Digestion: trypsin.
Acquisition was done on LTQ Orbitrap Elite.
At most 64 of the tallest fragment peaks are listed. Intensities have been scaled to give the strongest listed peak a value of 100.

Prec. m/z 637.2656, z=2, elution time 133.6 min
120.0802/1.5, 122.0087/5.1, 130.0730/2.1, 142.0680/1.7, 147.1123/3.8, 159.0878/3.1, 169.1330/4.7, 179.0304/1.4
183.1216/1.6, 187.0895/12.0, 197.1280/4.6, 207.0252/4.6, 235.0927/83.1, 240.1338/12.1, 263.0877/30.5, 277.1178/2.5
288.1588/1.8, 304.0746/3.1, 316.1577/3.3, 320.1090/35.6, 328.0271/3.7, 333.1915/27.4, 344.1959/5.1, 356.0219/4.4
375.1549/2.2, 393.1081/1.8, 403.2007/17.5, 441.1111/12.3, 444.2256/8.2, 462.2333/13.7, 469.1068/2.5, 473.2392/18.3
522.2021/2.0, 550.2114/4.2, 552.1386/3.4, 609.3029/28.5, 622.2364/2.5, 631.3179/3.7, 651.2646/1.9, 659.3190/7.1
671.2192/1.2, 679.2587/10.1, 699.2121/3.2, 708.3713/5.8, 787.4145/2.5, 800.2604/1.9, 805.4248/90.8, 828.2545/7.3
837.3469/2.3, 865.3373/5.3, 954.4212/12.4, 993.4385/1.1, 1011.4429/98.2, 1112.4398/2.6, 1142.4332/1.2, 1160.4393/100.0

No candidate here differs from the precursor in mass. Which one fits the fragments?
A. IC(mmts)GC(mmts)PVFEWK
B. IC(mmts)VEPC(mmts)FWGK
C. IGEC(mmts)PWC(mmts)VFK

The answer is A. For the b and y ions, the match counts are 12 for A, 4 for B and 2 for C.

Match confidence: 99%
Annotation: y1 = 147.1123; y2 = 333.1915; y3 = 462.2333; y4 = 609.3029; y5 = 708.3713; y6 = 805.4248; y7 = 954.4212; y8 = 1011.4429; y9 = 1160.4393; b2 = 263.0877; b3 = 320.1090; b4 = 469.1068; y3-H2O = 444.2256; y6-H2O = 787.4145; y8-H2O = 993.4385; y9-H2O = 1142.4332; a2 = 235.0927; a4 = 441.1111; PV-CO internal = 169.1330; C(mmts)G-CO internal = 179.0304; PV internal = 197.1280; C(mmts)G internal = 207.0252; FE internal = 277.1178; PVF internal = 344.1959; C(mmts)GC(mmts) internal = 356.0219; PVFE internal = 473.2392; PVFEW internal = 659.3190; immonium F = 120.0802